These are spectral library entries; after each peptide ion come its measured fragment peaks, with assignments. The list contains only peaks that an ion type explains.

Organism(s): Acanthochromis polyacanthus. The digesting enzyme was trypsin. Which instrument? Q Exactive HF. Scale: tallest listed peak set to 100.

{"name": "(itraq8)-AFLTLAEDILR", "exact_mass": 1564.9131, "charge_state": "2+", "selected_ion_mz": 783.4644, "peakList": [[112.087, 5, "immonium R-NH3"], [157.110, 2, "y1-H2O"], [158.092, 8, "y1-NH3"], [175.119, 73, "y1"], [201.087, 2, "int. AE"], [215.139, 2, "int. LT"], [229.118, 2, "int. DI"], [271.177, 12, "y2-NH3"], [288.203, 8, "y2"], [305.210, 19, "whole tag"], [316.114, 3, "int. AED"], [348.254, 10, "a1"], [376.247, 100, "b1"], [401.287, 65, "y3"], [429.200, 4, "int. LAED"], [495.320, 16, "a2"], [498.306, 2, "y4-H2O"], [499.288, 3, "y4-NH3"], [516.318, 18, "y4"], [523.316, 34, "b2"], [608.404, 5, "a3"], [636.398, 19, "b3"], [645.360, 3, "y5"], [716.394, 14, "y6"], [719.434, 8, "b4-H2O"], [737.447, 11, "b4"], [829.485, 14, "y7"], [832.512, 3, "b5-H2O"], [850.532, 6, "b5"], [921.571, 6, "b6"], [930.523, 30, "y8"], [1043.610, 25, "y9"], [1050.612, 2, "b7"], [1165.629, 19, "b8"], [1190.681, 52, "y10"]]}
Posterior probability: 99%

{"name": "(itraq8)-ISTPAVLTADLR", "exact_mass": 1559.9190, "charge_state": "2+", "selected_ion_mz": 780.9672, "peakList": [[112.087, 1, "immonium R-NH3"], [158.092, 2, "y1-NH3"], [169.096, 2, "int. PA"], [175.119, 25, "y1"], [268.165, 3, "int. PAV"], [271.176, 5, "y2-NH3"], [288.203, 100, "y2"], [305.210, 13, "whole tag"], [390.299, 7, "a1"], [401.205, 1, "int. LTAD"], [403.231, 1, "y3"], [418.295, 32, "b1"], [487.314, 5, "b2-H2O"], [505.323, 10, "b2"], [588.364, 8, "b3-H2O"], [606.373, 6, "b3"], [671.367, 1, "y6-NH3"], [774.466, 4, "b5"], [787.457, 1, "y7"], [858.517, 1, "y8"], [873.522, 4, "b6"], [955.559, 15, "y9"], [986.610, 1, "b7"], [1056.590, 4, "y10"], [1143.638, 21, "y11"], [1273.728, 4, "b10"]]}
Posterior probability: 99%

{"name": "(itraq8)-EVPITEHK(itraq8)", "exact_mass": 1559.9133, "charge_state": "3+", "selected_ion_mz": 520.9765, "peakList": [[102.055, 8, "immonium E"], [110.072, 98, "immonium H"], [183.149, 12, "int. PI-CO"], [211.144, 4, "int. PI"], [249.098, 3, "int. EH-H2O"], [267.109, 3, "int. EH"], [294.181, 11, "int. PIT-H2O"], [294.688, 2, "y2++"], [305.212, 7, "whole tag"], [312.191, 4, "int. PIT"], [406.257, 3, "a1"], [434.253, 76, "b1"], [451.315, 44, "y1"], [505.326, 11, "a2"], [533.320, 100, "b2"], [588.374, 20, "y2"], [699.406, 2, "y3-H2O"], [743.456, 7, "b4"], [818.457, 11, "y4"], [973.551, 3, "b6"], [1028.595, 4, "y6"]]}
Posterior probability: 99%